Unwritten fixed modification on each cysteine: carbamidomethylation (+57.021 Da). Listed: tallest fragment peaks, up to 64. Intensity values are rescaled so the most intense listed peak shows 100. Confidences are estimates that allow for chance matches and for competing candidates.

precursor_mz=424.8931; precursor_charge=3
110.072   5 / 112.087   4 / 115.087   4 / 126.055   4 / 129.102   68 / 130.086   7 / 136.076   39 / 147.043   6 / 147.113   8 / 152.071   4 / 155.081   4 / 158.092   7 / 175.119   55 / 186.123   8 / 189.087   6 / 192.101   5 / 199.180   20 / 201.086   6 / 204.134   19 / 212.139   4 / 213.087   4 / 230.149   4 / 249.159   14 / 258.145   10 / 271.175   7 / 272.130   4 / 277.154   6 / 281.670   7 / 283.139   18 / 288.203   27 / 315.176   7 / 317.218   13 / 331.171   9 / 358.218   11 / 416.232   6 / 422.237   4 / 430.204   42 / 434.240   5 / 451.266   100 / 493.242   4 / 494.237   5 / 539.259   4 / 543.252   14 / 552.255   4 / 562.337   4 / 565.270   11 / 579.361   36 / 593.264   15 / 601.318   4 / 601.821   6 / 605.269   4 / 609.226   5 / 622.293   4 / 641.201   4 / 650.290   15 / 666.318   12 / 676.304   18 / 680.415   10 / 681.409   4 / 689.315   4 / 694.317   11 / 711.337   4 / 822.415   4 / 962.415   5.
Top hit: ASRDYTKYLR
Est. probability: 99%
Formula: C56H89N17O17
Calculated mass: 1271.6622 Da
Matched intensity: 59%
Taxon: Homo sapiens
Observed mass: 1271.657 Da
Residues whose order the peaks leave open: S2-R3
Peak annotations:
mz,ion
451.266,y3
175.119,y1
430.204,b4
136.076,immonium Y
579.361,y4
288.203,y2
676.304,b6-H2O
593.264,b5
249.159,int(YL-CO)
666.318,a6
694.317,b6
565.270,a5
680.415,y5
158.092,b3(2+)
315.176,b3
281.670,y4-NH3(2+)
271.175,y2-NH3
277.154,int(YL)
601.821,y9(2+) 13C
434.240,y3-NH3
422.237,y6(2+)
112.087,immonium R-NH3
562.337,y4-NH3
601.318,y9(2+)
212.139,int(TK-H2O)
230.149,int(TK)
822.415,b7
493.242,b8(2+)

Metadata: The sample derives from Homo sapiens. The proteins underwent trypsin digestion. For these spectra the fragmentation method was HCD.